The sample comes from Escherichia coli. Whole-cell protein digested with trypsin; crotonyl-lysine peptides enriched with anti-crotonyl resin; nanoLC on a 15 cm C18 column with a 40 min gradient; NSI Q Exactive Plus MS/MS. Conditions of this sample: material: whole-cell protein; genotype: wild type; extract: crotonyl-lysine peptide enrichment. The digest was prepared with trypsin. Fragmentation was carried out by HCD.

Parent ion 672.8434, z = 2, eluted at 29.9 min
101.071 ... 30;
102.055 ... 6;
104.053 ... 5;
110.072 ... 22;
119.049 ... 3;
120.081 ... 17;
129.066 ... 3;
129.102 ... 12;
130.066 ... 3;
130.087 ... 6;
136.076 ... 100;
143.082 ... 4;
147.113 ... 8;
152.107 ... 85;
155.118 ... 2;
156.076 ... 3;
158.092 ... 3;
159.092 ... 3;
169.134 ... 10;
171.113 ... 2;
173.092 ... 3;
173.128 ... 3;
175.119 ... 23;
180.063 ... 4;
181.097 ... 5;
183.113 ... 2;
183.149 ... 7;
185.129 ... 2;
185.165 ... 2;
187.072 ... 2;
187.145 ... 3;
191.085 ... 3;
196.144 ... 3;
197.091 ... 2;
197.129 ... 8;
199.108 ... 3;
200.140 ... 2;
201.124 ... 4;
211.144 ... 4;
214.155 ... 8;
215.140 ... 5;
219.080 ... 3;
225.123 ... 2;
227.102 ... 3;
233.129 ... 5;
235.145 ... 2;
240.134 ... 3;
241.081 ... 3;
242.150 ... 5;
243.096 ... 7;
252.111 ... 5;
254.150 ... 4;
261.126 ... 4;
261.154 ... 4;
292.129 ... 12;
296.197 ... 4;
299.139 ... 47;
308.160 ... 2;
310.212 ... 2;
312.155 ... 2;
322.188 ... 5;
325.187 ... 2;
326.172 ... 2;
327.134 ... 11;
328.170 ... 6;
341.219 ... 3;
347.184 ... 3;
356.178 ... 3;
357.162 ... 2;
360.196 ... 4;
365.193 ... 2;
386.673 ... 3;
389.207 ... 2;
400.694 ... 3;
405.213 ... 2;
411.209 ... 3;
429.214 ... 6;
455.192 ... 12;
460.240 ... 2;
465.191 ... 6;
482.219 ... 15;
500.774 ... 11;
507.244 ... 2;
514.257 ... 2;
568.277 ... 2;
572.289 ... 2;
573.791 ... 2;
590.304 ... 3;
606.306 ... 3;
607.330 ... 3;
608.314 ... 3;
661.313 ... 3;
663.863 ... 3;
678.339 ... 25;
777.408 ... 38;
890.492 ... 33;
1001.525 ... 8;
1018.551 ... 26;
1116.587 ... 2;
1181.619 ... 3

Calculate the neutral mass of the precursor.
Result 1343.672 Da; calc: (m/z − 1.00728) × 2.

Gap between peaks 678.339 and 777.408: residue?
The observed gap, 99.069, agrees with the residue mass of valine (V), 99.068.

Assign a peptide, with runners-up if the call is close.
YYQIVK(cr)C(cam)FR - confident, 99%

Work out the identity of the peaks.
175.12 y1, 322.19 y2, 482.22 y3, 678.34 y4, 777.41 y5, 389.21 y5(2+), 890.49 y6, 1018.55 y7, 1181.62 y8, 327.13 b2, 455.19 b3, 568.28 b4, 158.09 y1-NH3, 465.19 y3-NH3, 661.31 y4-NH3, 1001.53 y7-NH3, 299.14 a2, 214.16 int(QI-CO), 242.15 int(QI), 292.13 int(YQ), 296.20 int(VK(cr)), 341.22 int(QIV), 357.16 int(K(cr)C(cam)), 405.21 int(YQI), 101.07 immonium Q, 120.08 immonium F, 136.08 immonium Y

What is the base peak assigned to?
The peak at m/z 136.076 belongs to immonium Y, i.e. the immonium ion of tyrosine.